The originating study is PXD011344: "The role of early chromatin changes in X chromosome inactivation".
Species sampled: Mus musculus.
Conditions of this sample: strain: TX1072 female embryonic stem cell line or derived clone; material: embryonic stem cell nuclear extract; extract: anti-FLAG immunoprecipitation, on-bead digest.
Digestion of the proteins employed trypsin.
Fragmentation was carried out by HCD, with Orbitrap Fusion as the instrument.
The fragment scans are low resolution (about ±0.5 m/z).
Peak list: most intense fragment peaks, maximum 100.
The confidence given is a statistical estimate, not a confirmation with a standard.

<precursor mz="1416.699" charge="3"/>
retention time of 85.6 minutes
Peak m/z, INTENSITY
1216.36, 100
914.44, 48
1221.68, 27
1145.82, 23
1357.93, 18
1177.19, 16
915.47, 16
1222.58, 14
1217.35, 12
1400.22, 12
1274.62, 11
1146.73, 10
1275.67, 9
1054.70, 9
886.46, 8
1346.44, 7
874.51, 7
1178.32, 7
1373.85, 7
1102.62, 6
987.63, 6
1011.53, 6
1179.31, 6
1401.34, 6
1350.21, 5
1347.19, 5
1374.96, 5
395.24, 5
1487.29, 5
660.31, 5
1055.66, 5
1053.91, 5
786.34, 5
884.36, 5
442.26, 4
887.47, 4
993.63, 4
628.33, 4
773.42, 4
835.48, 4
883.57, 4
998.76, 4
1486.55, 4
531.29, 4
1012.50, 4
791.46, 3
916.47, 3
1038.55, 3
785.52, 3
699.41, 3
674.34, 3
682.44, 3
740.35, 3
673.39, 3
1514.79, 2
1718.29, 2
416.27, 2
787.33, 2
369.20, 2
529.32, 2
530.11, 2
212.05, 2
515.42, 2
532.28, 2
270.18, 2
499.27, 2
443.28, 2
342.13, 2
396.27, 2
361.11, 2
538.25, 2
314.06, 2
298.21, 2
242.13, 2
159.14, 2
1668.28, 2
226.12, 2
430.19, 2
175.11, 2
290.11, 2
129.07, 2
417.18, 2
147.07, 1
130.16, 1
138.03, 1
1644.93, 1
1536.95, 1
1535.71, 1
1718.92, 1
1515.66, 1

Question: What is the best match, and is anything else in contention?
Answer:
1) RLGDGEASQPPLPESPPQSQLNGGDALYVTADLTLENNQR | 0.99

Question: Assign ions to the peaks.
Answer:
  531.29 y4
  660.31 y5
  773.42 y6
  874.51 y7
  987.63 y8
  1102.62 y9
  1274.62 y11
  1373.85 y12
  1357.93 y25(2+)
  442.26 b4
  628.33 b6
  699.41 b7
  786.34 b8
  914.44 b9
  1011.53 b10
  1221.68 b12
  682.44 b7-17
  993.63 b10-18
  886.46 a9
  787.33 b8 13C
  915.47 b9 13C
  1012.50 b10 13C
  1222.58 b12 13C
  1275.67 y11 13C
  1374.96 y12 13C

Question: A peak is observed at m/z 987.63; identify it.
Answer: At m/z 987.63 the ion is y8, which denotes the last 8 residues (LTLENNQR), charge 1+.

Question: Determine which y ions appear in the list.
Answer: y4, y5, y6, y7, y8, y9, y11, y12 and y25.

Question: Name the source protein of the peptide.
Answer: Pleckstrin homology domain-containing family G member 3 (Plekhg3, Q4VAC9), residues 1226 to 1265.